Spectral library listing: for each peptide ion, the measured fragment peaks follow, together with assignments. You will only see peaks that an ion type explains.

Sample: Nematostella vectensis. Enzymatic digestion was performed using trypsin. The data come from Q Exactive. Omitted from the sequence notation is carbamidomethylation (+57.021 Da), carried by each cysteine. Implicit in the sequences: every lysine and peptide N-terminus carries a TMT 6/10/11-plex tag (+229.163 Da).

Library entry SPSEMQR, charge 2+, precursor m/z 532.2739
101.071 | 17 <imm Q>;
102.055 | 8 <imm E>;
104.053 | 40 <imm M>;
112.087 | 14 <imm R-NH3>;
157.097 | 2 <internal PS-CO>;
157.108 | 3 <y1-H2O>;
158.092 | 17 <y1-NH3>;
167.081 | 2 <internal PS-H2O>;
175.118 | 99 <y1>;
185.091 | 5 <internal PS>;
217.081 | 1 <internal SE>;
230.169 | 71 <intact tag>;
260.105 | 8 <internal MQ>;
286.150 | 16 <y2-NH3>;
289.206 | 30 <a1>;
296.123 | 6 <internal PSE-H2O>;
303.176 | 7 <y2>;
314.133 | 11 <internal PSE>;
317.201 | 58 <b1>;
374.174 | 3 <y6^2>;
417.190 | 7 <y3-NH3>;
434.216 | 33 <y3>;
445.173 | 6 <internal PSEM>;
473.290 | 4 <a3>;
483.275 | 7 <b3-H2O>;
501.285 | 17 <b3>;
563.259 | 4 <y4>;
573.231 | 5 <internal PSEMQ>;
602.332 | 23 <a4>;
612.313 | 4 <b4-H2O>;
630.327 | 100 <b4>;
650.290 | 7 <y5>;
729.331 | 3 <y6-H2O>;
730.316 | 11 <y6-NH3>;
733.372 | 12 <a5>;
743.356 | 3 <b5-H2O>;
747.342 | 63 <y6>;
761.366 | 38 <b5>;
861.431 | 7 <a6>;
889.421 | 9 <b6>
Reliability: almost certain

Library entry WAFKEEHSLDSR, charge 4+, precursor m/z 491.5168
102.055 | 13 <imm E>;
110.071 | 100 <imm H>;
111.073 | 5 <imm H 13C>;
112.087 | 6 <imm R-NH3>;
120.081 | 20 <imm F>;
158.092 | 10 <y1-NH3>;
173.128 | 8 <internal SL-CO>;
175.118 | 19 <y1>;
201.123 | 3 <internal SL>;
225.097 | 3 <internal HS>;
230.169 | 30 <intact tag>;
244.139 | 2 <y2-H2O>;
245.123 | 6 <y2-NH3>;
249.097 | 4 <internal EH-H2O>;
262.150 | 91 <y2>;
267.108 | 4 <internal EH>;
316.148 | 2 <internal SLD>;
360.150 | 3 <y3-NH3>;
377.177 | 10 <y3>;
388.253 | 2 <a1>;
416.248 | 6 <b1>;
453.207 | 2 <internal HSLD>;
459.290 | 2 <a2>;
487.288 | 12 <b2>;
505.332 | 1 <internal FK>;
559.281 | 2 <y5-H2O>;
577.292 | 32 <y5>;
634.351 | 3 <b3>;
696.340 | 5 <y6-H2O>;
705.413 | 2 <internal AFKE>;
714.350 | 10 <y6>;
825.384 | 2 <y7-H2O>;
843.393 | 2 <y7>;
963.617 | 5 <a4>;
991.609 | 24 <b4>;
1092.656 | 14 <a5>;
1120.651 | 33 <b5>;
1221.698 | 27 <a6>;
1231.684 | 2 <b6-H2O>;
1249.693 | 51 <b6>;
1358.757 | 5 <a7>;
1368.741 | 2 <b7-H2O>;
1386.752 | 9 <b7>;
1445.790 | 2 <a8>;
1455.772 | 3 <b8-H2O>;
1473.778 | 3 <b8>;
1547.794 | 2 <y11>;
1683.883 | 3 <b10-H2O>;
1701.894 | 3 <b10>
Reliability: almost certain

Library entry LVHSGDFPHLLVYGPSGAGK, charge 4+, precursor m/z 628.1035
110.071 | 35 <imm H>;
120.080 | 33 <imm F>;
136.075 | 17 <imm Y>;
155.081 | 5 <internal GP>;
157.096 | 8 <internal PS-CO>;
167.081 | 5 <internal PS-H2O>;
185.091 | 5 <internal PS>;
207.123 | 11 <internal PH-CO>;
224.102 | 8 <internal GPS-H2O>;
230.169 | 40 <intact tag>;
235.118 | 7 <internal PH>;
242.112 | 5 <internal GPS>;
251.149 | 2 <internal HL>;
315.257 | 3 <a1>;
315.691 | 2 <y5-H2O^2>;
333.709 | 2 <b4^2>;
343.252 | 7 <b1>;
376.274 | 17 <y1>;
392.727 | 2 <y7-H2O^2>;
433.295 | 63 <y2>;
442.321 | 10 <b2>;
504.332 | 20 <y3>;
515.629 | 2 <b12^3>;
561.353 | 36 <y4>;
579.379 | 10 <b3>;
630.375 | 4 <y5-H2O>;
648.384 | 31 <y5>;
727.426 | 2 <y6-H2O>;
745.437 | 16 <y6>;
802.458 | 6 <y7>;
838.458 | 24 <b6>;
957.529 | 8 <a7>;
965.520 | 3 <y8>;
985.526 | 38 <b7>;
1082.577 | 23 <b8>;
1191.641 | 33 <a9>;
1201.624 | 6 <b9-H2O>;
1219.636 | 100 <b9>;
1304.725 | 16 <a10>;
1332.720 | 53 <b10>;
1417.808 | 9 <a11>;
1445.803 | 40 <b11>;
1516.876 | 3 <a12>;
1544.873 | 12 <b12>;
1764.954 | 3 <b14>
Reliability: almost certain